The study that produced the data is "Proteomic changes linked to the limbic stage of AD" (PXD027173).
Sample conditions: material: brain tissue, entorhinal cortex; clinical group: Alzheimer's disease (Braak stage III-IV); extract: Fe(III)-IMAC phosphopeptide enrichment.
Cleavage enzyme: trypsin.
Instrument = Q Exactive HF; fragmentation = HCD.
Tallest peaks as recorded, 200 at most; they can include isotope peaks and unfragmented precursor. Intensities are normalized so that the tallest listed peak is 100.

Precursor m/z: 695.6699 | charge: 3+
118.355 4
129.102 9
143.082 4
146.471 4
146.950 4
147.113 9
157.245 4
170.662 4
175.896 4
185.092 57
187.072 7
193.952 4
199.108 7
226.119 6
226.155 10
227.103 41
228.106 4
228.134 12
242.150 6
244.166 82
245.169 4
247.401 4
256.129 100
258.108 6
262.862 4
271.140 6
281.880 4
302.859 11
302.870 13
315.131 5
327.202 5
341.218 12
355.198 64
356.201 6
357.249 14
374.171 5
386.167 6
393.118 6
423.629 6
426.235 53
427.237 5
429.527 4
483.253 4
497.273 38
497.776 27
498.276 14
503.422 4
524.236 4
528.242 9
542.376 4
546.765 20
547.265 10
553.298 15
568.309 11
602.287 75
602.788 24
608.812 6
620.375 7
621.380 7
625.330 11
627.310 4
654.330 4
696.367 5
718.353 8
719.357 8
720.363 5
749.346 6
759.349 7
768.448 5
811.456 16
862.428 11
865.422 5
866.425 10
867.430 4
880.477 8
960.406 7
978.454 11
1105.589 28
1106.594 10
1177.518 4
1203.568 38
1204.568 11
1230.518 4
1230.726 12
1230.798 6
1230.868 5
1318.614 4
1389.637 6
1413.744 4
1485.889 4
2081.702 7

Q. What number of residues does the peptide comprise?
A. It contains 21 residues.

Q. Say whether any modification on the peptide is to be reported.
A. The answer is yes: acetylation on the N-terminus and phosphorylation on S14.

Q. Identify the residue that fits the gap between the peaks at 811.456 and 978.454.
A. The spacing of 166.998 matches serine (S) with phosphorylation, whose residue mass is 166.998.

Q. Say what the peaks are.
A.
147.113	y1 +K
244.166	y2 +P
357.249	y3 +L
811.456	y7
978.454	y8 +S(+79.97)
1203.568	y10 +PQ
602.287	y10^2
1389.637	y12 +GE
759.349	y14^2 +GA
185.092	b2 +(+42.01)-AA
256.129	b3 +A
355.198	b4 +V
426.235	b5 +A
497.273	b6 +A
568.309	b7 +A
625.330	b8 +G
129.102	y1-H2O
226.155	y2-H2O
880.477	y8-H3PO4
1105.589	y10-H3PO4
553.298	y10-H3PO4^2
228.134	a3
327.202	a4
143.082	internal-AA
187.072	internal-GE
199.108	internal-EP-CO
226.119	internal-PQ
227.103	internal-EP
242.150	internal-AAV
258.108	internal-AGE
271.140	internal-AAAG
315.131	internal-GAGE
393.118	internal-PQS(+79.97)
228.106	internal-EP+i
245.169	y2+i
356.201	b4+i
427.237	b5+i
498.276	b6+i
602.788	y10^2+i
1106.594	y10-H3PO4+i
1204.568	y10+i

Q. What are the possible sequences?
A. (+42.01)-AAAVAAAGAGEPQS(+79.97)PDELLPK
Estimated confidence: 99%
Alternatives: none found

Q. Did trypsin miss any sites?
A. None.

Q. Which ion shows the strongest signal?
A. The annotation at m/z 256.129 is b3, which stands for the first 3 residues (AAA), charge 1+.

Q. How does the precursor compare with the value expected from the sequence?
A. With a calculated m/z of 695.6682, the error comes to +2.5 ppm.

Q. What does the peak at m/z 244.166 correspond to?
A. m/z 244.166 corresponds to y2, i.e. the last 2 residues (PK), charge 1+.